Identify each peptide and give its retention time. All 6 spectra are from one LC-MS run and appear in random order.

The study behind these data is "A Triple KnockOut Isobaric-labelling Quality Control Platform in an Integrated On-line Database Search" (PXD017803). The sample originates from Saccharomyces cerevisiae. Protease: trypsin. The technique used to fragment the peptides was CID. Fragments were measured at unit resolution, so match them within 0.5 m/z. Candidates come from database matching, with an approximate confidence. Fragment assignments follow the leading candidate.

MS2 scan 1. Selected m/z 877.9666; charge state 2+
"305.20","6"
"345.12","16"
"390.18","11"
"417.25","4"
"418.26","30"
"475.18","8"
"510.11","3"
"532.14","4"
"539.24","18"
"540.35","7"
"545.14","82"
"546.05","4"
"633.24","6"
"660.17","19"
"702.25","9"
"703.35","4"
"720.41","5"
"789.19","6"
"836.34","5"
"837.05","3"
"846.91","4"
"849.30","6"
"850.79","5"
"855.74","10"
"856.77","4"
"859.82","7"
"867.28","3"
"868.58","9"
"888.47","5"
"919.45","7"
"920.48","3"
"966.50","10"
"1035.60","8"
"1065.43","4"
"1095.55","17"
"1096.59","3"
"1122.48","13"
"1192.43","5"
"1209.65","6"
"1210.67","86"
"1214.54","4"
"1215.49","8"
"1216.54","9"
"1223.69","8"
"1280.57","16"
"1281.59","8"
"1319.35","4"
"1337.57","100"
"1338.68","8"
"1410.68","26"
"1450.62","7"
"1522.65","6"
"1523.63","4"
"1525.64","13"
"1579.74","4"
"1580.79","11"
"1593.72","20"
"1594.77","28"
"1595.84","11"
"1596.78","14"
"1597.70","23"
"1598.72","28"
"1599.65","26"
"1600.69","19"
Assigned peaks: y3 at 345.12, a1 at 390.18, b1 at 418.26, b2 at 475.18, y5 at 545.14, y5 M+1 at 546.05, b4 at 633.24, y6 at 660.17, b5-H2O at 702.25, b5 at 720.41, y7 at 789.19, b6-H2O at 849.30, y8 at 888.47, b7 at 966.50, y9 at 1035.60, b8 at 1095.55, b8 M+1 at 1096.59, y10 at 1122.48, b9-H2O at 1192.43, b9 at 1210.67, y11 at 1223.69, y12 at 1280.57, y13 at 1337.57, y13 M+1 at 1338.68, b11 at 1410.68, b12-NH3 at 1450.62, b13 at 1580.79
Suggested sequence: [iTRAQ8plex]-IGGTSFVEDAEGLR
Confidence: 99%
Also possible: none
RT (min): 25.0

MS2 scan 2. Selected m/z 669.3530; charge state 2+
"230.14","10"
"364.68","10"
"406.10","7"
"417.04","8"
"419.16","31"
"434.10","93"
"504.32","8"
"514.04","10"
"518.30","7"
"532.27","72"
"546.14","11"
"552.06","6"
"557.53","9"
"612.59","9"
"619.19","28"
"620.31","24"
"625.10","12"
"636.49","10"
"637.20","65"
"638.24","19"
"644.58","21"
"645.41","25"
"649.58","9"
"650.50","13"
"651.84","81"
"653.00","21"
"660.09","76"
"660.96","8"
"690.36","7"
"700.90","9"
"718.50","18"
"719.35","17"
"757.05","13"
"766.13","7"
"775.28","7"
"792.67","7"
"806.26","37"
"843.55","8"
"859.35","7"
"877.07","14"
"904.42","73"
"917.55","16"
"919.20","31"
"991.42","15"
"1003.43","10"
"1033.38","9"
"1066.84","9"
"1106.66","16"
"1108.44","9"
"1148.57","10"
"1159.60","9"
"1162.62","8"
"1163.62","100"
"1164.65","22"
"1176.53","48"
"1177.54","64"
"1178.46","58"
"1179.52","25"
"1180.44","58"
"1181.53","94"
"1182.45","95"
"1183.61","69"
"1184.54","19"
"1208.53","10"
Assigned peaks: y4-NH3 at 417.04, b1 at 419.16, y4 at 434.10, a2 at 504.32, b2 at 532.27, y5-NH3 at 546.14, b3 at 619.19, precursor-H2O 2+ at 660.09, a4 at 690.36, b4 at 718.50, b5 at 775.28, y8 at 806.26, b6 at 904.42, y9 at 919.20, b7 at 991.42, b9 at 1163.62, b9 M+1 at 1164.65
Suggested sequence: [iTRAQ8plex]-NISVGESGDR
Confidence: 99%
Also possible: none
RT (min): 4.7

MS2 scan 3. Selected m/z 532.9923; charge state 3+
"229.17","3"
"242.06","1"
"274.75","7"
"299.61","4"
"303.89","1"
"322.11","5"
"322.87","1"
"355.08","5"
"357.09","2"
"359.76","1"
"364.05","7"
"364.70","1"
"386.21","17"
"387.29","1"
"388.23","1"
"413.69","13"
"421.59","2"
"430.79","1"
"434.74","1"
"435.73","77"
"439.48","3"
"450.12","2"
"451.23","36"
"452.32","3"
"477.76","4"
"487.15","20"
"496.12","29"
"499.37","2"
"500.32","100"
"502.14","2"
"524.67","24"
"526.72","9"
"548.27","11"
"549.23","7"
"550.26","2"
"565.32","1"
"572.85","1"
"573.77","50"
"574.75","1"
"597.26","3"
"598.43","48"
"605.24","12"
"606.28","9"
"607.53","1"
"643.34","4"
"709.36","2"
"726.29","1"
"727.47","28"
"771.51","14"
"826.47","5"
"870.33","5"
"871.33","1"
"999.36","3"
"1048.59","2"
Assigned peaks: y2 2+ at 299.61, b4 2+ at 386.21, y4 2+ at 413.69, b5 2+ at 435.73, y1 at 451.23, y1 M+1 at 452.32, y5 2+ at 477.76, b6 2+ at 500.32, b7 2+ at 573.77, y2 or y7 2+ at 598.43, b3 at 643.34, y3-H2O at 709.36, y3 at 727.47, b4 at 771.51, y4 at 826.47, b5 at 870.33, b5 M+1 at 871.33, b6 at 999.36
Suggested sequence: [iTRAQ8plex]-PQIQVEFK[iTRAQ8plex]
Confidence: 99%
Also possible: none
RT (min): 23.6

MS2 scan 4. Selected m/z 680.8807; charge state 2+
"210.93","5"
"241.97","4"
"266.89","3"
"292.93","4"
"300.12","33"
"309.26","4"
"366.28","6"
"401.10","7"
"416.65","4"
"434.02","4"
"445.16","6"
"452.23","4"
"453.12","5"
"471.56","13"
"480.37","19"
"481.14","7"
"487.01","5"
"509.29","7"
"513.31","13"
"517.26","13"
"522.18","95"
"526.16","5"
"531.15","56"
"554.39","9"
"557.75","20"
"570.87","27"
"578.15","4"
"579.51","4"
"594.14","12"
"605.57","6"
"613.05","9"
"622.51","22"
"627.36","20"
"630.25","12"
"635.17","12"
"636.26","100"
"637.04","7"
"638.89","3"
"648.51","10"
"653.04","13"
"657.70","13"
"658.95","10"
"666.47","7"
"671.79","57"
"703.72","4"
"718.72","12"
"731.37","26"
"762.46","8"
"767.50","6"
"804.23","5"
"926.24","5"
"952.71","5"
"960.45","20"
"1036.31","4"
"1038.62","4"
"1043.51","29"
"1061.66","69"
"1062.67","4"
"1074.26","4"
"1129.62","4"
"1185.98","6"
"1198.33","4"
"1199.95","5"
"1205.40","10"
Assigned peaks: y3 at 300.12, y4 at 401.10, b1 at 452.23, b8-H2O 2+ at 522.18, b8 2+ at 531.15, y7 at 630.25, b10 2+ at 636.26, precursor-H2O 2+ at 671.79, b4 at 731.37, b7 at 960.45, b8-H2O at 1043.51, b8 at 1061.66, b8 M+1 at 1062.67
Suggested sequence: [iTRAQ8plex]-FAAHTGATPIA
Confidence: 99%
Also possible: none
RT (min): 10.8

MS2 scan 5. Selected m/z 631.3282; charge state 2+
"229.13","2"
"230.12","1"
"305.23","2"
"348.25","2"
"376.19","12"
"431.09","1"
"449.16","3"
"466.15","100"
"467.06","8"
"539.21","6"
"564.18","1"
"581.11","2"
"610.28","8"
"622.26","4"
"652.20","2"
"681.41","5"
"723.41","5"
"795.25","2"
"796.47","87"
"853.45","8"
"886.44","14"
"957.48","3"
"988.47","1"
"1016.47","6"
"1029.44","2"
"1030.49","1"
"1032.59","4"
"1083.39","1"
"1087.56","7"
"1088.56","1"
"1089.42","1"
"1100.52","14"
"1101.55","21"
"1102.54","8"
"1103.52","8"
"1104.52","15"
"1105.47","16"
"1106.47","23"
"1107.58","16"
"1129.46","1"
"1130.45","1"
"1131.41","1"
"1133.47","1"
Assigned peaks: a1 at 348.25, b1 at 376.19, y4-NH3 at 449.16, y4 at 466.15, y4 M+1 at 467.06, b2 at 539.21, b3 at 610.28, precursor-H2O 2+ at 622.26, y6 at 652.20, b4 at 681.41, y7 at 723.41, b5 at 796.47, b6 at 853.45, y8 at 886.44, b7 at 1016.47, b8 at 1087.56, b8 M+1 at 1088.56
Suggested sequence: [iTRAQ8plex]-AYAADGYAR
Confidence: 99%
Also possible: none
RT (min): 4.4

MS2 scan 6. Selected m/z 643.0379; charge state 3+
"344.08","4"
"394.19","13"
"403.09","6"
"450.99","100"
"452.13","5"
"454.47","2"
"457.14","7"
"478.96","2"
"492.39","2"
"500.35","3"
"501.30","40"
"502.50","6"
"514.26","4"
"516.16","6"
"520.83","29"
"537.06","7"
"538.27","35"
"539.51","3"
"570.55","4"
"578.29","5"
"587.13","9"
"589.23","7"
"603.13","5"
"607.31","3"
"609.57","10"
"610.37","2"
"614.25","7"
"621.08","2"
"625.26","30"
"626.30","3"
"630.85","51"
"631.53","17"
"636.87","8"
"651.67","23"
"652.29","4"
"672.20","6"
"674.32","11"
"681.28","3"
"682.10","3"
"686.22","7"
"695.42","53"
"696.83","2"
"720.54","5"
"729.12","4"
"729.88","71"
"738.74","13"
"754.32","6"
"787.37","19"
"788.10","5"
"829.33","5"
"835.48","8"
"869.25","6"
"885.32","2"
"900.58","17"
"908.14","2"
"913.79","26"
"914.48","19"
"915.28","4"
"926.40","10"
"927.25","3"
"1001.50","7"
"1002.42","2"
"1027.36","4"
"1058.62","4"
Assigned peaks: b5 2+ at 394.19, b6 2+ at 450.99, b7 2+ at 501.30, b8-H2O 2+ at 520.83, y2 at 538.27, b9 2+ at 587.13, y3-H2O at 607.31, y3 at 625.26, y3 M+1 at 626.30, b10 2+ at 651.67, b4 at 674.32, b11 2+ at 695.42, b12-H2O 2+ at 729.88, b12 2+ at 738.74, y4 at 754.32, b5 at 787.37, b6 at 900.58, y6 at 926.40, y6 M+1 at 927.25, b7 at 1001.50, b7 M+1 at 1002.42, y7 at 1027.36, b8 at 1058.62
Suggested sequence: [iTRAQ8plex]-VQAAILTGDESSK[iTRAQ8plex]
Confidence: 99%
Also possible: none
RT (min): 19.3